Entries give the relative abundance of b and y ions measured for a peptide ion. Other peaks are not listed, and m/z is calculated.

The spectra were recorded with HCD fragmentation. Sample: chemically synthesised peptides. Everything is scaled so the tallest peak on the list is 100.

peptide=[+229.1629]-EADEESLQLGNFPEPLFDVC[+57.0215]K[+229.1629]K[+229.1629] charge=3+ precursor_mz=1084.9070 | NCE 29
359.213 11 b1
367.270 3 y2++
376.276 15 y1
430.250 6 b2
447.286 7 y3++
496.820 55 y4++
545.277 35 b3
554.333 7 y5++
627.868 10 y6++
674.319 13 b4
732.936 94 y8++
797.457 3 y9++
803.362 35 b5
845.984 100 y10++
890.394 52 b6
893.564 17 y3
919.518 30 y11++
976.539 7 y12++
992.633 23 y4
1003.478 47 b7
1005.050 25 y13++
1061.592 15 y14++
1107.660 23 y5
1125.621 7 y15++
1131.537 81 b8
1182.163 3 y16++
1225.680 3 y17++
1244.621 40 b9
1254.728 25 y6
1301.642 20 b10
1354.722 5 y19++
1367.812 7 y7
1415.685 31 b11
1439.223 2 b21++
1464.865 60 y8
1562.754 29 b12
1593.907 10 y9
1690.960 66 y10
1788.849 9 b14
1838.029 5 y11

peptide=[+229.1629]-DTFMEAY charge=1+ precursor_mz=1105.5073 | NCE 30
182.081 1 y1
345.197 32 b1
446.245 33 b2
593.313 57 b3
724.354 54 b4
853.396 100 b5
924.433 52 b6

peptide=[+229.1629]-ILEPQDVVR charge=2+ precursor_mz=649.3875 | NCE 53
175.119 100 y1
274.187 11 y2
343.254 84 b1
373.256 55 y3
456.338 56 b2
488.283 6 y4
585.381 70 b3
616.341 2 y5
682.434 3 b4
713.394 21 y6
810.492 1 b5
842.437 1 y7
925.519 7 b6
955.521 3 y8

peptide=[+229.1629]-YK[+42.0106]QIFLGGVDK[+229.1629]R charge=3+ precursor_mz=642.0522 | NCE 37
175.119 11 y1
266.692 100 y2++
282.173 4 b2++
324.206 3 y3++
346.202 11 b3++
393.234 8 b1
402.250 2 y5++
402.744 4 b4++
430.761 4 y6++
476.279 4 b5++
487.303 4 y7++
532.377 18 y2
560.837 5 y8++
561.331 4 b7++
563.339 14 b2
617.379 8 y9++
647.404 3 y3
681.409 5 y10++
691.398 32 b3
766.462 12 y11++
803.494 4 y5
804.482 24 b4
860.515 15 y6
875.519 8 b11++
951.550 14 b5
973.599 7 y7
1064.634 4 b6
1120.668 7 y8
1121.656 6 b7
1178.677 1 b8
1233.752 4 y9
1277.745 2 b9
1392.772 8 b10

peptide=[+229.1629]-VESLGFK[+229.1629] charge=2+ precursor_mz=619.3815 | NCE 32
329.239 70 b1
376.276 53 y1
458.281 73 b2
523.344 25 y2
545.313 52 b3
580.366 88 y3
658.397 44 b4
693.450 32 y4
715.419 32 b5
780.482 70 y5
862.487 29 b6
909.524 100 y6

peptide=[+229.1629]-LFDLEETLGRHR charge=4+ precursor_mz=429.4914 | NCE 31
175.119 24 y1
263.154 7 y4++
312.178 5 y2
319.696 6 y5++
343.254 28 b1
370.220 22 y6++
434.741 59 y7++
490.323 20 b2
499.262 69 y8++
525.300 2 y4
555.804 14 y9++
605.350 100 b3
613.318 4 y10++
718.434 16 b4
847.476 3 b5

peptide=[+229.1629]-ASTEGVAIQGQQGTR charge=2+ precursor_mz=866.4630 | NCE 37
175.119 46 y1
276.167 3 y2
301.207 62 b1
333.188 13 y3
388.239 36 b2
461.247 7 y4
489.287 23 b3
589.305 6 y5
618.330 47 b4
646.327 28 y6
675.351 53 b5
774.419 81 b6
845.457 100 b7
887.469 23 y8
958.506 88 y9
1057.575 11 y10
1086.599 25 b9
1114.596 65 y11
1143.621 9 b10
1243.639 25 y12
1271.679 9 b11
1344.687 24 y13
1399.738 4 b12
1431.719 47 y14
1456.759 2 b13

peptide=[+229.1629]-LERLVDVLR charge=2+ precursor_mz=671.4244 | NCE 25
175.119 27 y1
387.271 100 y3
955.577 91 b6
1167.730 18 b8

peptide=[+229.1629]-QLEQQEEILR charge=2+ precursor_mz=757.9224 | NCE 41
175.119 100 y1
288.203 15 y2
358.229 88 b1
401.287 32 y3
471.313 49 b2
530.330 28 y4
600.355 70 b3
659.372 8 y5
728.414 41 b4
787.431 8 y6
856.473 24 b5
915.489 18 y7
985.515 24 b6
1044.532 12 y8
1114.558 23 b7
1157.616 18 y9
1227.642 3 b8

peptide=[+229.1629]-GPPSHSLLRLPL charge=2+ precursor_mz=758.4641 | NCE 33
229.155 31 y2
287.192 52 b1
342.239 6 y3
384.244 8 b2
396.714 12 b6++
453.256 13 b7++
474.803 2 y8++
498.340 8 y4
509.798 10 b8++
518.319 3 y9++
566.846 9 y10++
568.329 8 b4
587.848 100 b9++
611.424 6 y5
615.372 73 y11++
644.390 59 b10++
692.917 17 b11++
705.388 9 b5
724.508 5 y6
792.420 7 b6
811.540 11 y7
905.504 6 b7
948.599 5 y8
1018.588 5 b8
1035.631 6 y9
1132.684 13 y10
1229.736 25 y11
1287.773 8 b10

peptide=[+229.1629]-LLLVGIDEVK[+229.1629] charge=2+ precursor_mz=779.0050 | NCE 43
343.254 98 b1
376.276 47 y1
456.338 100 b2
475.344 22 y2
569.422 60 b3
604.387 23 y3
668.491 18 b4
719.414 11 y4
725.512 15 b5
832.498 4 y5
838.596 3 b6
889.519 18 y6
953.623 8 b7
988.588 9 y7
1082.666 4 b8
1101.672 6 y8
1181.734 1 b9
1214.756 4 y9

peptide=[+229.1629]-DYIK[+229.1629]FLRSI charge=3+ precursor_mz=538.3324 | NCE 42
132.102 9 y1
219.134 12 y2
345.197 44 b1
375.235 8 y3
488.319 6 y4
489.805 100 b4++
496.826 7 y6++
508.260 35 b2
553.368 5 y7++
563.339 59 b5++
619.881 29 b6++
621.345 14 b3
634.900 39 y8++
635.388 30 y5
992.645 3 y6

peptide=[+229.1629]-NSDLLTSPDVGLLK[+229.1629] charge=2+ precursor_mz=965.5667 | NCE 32
344.213 20 b1
376.276 65 y1
431.245 11 b2
489.360 33 y2
546.272 100 b3
602.444 10 y3
659.356 43 b4
659.465 33 y4
758.534 58 y5
772.440 57 b5
873.488 37 b6
960.520 36 b7
970.613 56 y7
1057.646 33 y8
1158.693 35 y9
1172.600 30 b9
1271.777 17 y10
1328.690 5 b11
1384.861 21 y11
1441.774 8 b12
1499.888 4 y12
1554.858 8 b13
1586.920 5 y13

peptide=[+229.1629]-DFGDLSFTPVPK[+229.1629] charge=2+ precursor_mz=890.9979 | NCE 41
345.197 27 b1
376.276 12 y1
473.328 100 y2
492.266 7 b2
549.287 6 b3
572.397 2 y3
664.314 57 b4
669.450 9 y4
770.497 2 y5
777.398 14 b5
864.430 17 b6
1011.498 6 b7
1112.546 5 b8